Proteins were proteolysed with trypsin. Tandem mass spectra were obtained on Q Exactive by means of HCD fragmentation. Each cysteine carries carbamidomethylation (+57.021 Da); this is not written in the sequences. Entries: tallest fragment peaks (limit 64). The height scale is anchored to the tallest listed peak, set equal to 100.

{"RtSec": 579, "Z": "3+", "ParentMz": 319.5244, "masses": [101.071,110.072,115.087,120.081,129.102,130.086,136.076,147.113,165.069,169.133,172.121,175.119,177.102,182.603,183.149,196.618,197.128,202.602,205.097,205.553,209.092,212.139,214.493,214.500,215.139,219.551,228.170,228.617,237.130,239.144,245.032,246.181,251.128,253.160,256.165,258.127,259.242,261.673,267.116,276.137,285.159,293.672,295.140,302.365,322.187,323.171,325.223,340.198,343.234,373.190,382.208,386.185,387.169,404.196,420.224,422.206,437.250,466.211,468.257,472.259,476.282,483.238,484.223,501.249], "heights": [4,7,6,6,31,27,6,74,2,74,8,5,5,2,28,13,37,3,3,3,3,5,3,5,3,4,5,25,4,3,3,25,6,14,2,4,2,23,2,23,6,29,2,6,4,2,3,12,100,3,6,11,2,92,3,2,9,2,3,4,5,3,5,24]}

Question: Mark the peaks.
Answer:
147.113	y1
246.181	y2
343.234	y3
172.121	y3++
276.137	b2
404.196	b3
202.602	b3++
501.249	b4
251.128	b4++
129.102	y1-H2O
130.086	y1-NH3
228.170	y2-H2O
325.223	y3-H2O
212.139	b2-CH4SO
258.127	b2-H2O
340.198	b3-CH4SO
386.185	b3-H2O
387.169	b3-NH3
437.250	b4-CH4SO
483.238	b4-H2O
484.223	b4-NH3
169.133	int PV-CO
197.128	int PV
101.071	imm Q

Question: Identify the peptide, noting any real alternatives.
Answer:
* M(+15.99)KQPIPVK | confident, 99%

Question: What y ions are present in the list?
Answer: y1, y2 and y3.

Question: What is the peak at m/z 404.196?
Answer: The annotation at m/z 404.196 is b3, which stands for the first 3 residues (MKQ), charge 1+.